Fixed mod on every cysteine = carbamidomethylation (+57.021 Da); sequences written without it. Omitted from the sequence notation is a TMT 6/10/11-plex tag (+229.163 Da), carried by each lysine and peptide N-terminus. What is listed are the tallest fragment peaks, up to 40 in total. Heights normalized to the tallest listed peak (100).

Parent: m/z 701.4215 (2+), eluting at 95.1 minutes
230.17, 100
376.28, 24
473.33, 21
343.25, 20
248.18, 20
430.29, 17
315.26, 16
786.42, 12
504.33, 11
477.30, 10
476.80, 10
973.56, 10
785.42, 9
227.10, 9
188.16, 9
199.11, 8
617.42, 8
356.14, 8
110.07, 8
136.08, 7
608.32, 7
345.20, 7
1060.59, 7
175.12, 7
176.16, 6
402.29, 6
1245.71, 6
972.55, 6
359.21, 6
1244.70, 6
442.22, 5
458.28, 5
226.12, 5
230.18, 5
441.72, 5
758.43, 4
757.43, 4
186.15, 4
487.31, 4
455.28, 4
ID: LSPEEIQK
Certainty: 99%
Modified residues: only the fixed ones
Elemental formula: C57[13C]8H110N12[15N]2O19
Monoisotopic mass: 1400.8281 Da
Share of listed intensity explained: 52%
Bond coverage: 5 of 7
Measured neutral mass: 1400.828 Da
Order not shown by the fragments: P3-E5
Ion assignments: 376.28 (y1), 504.33 (y2), 617.42 (y3), 972.55 (y6), 343.25 (b1), 430.29 (b2), 785.42 (b5), 487.31 (y2-17), 315.26 (a1), 402.29 (a2), 757.43 (a5), 356.14 (int PEE), 230.17 (intact tag)

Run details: Sample: Sus scrofa domesticus. Protease for the digest: trypsin. Instrument and fragmentation method: Orbitrap Fusion Lumos, HCD.